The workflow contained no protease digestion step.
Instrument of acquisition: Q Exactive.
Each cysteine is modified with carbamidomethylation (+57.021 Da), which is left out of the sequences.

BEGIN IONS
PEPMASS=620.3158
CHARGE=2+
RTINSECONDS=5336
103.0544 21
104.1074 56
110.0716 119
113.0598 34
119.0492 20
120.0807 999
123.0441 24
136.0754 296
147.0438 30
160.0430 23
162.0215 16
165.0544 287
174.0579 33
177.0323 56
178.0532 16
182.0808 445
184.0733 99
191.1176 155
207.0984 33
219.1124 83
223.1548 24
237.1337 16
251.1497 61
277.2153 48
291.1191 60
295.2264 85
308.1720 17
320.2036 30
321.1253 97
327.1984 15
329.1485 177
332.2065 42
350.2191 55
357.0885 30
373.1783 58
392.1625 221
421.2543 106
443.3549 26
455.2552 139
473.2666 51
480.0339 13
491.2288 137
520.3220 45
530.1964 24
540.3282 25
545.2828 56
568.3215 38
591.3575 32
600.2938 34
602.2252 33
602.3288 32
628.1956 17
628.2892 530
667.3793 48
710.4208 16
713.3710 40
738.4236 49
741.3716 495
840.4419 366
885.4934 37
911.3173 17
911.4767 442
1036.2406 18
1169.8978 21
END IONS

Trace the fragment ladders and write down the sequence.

The precursor ion (m/z 620.3158, charge 2+) has a neutral mass of 1238.617 Da.

With a proton (1.007) as the starting point, the b ladder from the N-terminus reads:
b1 174.0579: +173.0506 = M with the terminal +42.01
b2 321.1253: +147.0674 = F
b3 392.1625: +71.0372 = A
b4 491.2288: +99.0663 = V
b5 628.2892: +137.0604 = H
b6 741.3716: +113.0824 = L/I
b7 840.4419: +99.0703 = V
b8 911.4767: +71.0348 = A
What remains between the final b ion and the whole peptide (MH+, less water)? 310.14 = a gap consistent with F + Y

These steps get as far as (+42.01)-MFAVHLVA[310.14], leaving the gaps open. Each L may be isoleucine.

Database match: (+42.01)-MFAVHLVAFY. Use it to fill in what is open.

FY accounts for the 310.14 gap (calc. 310.132).
The peptide's calculated mass is 1238.616 Da.

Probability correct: 0.99
Labelled peaks:
182.0808,y1
329.1485,y2
174.0579,b1
321.1253,b2
392.1625,b3
491.2288,b4
628.2892,b5
741.3716,b6
840.4419,b7
911.4767,b8
600.2938,a5
191.1176,internal-FA-28
219.1124,internal-FA
223.1548,internal-HL-28
237.1337,internal-VH
251.1497,internal-HL
308.1720,internal-AVH
350.2191,internal-VHL
421.2543,internal-AVHL
110.0716,imm H
120.0807,imm F
136.0754,imm Y